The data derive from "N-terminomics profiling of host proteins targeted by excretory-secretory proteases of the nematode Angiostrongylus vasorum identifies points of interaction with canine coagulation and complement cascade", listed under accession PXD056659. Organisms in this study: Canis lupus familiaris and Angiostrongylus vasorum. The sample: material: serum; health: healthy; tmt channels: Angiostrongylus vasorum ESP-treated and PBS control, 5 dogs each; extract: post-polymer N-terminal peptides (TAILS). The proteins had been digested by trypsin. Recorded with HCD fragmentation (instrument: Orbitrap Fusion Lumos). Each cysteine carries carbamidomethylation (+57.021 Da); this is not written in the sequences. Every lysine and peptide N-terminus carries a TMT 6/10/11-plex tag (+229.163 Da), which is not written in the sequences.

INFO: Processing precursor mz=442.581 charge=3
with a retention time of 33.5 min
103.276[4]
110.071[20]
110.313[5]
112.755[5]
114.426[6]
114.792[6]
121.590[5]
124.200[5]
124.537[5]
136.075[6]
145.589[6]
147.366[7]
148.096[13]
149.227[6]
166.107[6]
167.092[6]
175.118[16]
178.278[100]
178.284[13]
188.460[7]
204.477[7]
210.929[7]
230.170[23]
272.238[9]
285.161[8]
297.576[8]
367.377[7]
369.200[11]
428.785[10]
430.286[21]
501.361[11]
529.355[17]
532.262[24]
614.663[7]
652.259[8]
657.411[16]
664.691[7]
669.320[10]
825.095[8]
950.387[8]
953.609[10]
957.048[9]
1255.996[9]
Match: ISVQHYGHR, 99%
Modifications: only the fixed ones
Calculated monoisotopic mass: 1324.7203 Da
Explained intensity: 35%
Backbone bonds with an ion: 6 of 8
Specificity: one end was not made by the enzyme
Order taken from the database: I1-S2, G7-H8
Explained peaks: 110.07 (imm. H); 136.08 (imm. Y); 175.12 (y1); 230.17 (cleaved tag); 369.20 (y3); 430.29 (b2); 501.36 (a3); 529.36 (b3); 532.26 (y4); 657.41 (b4); 669.32 (y5)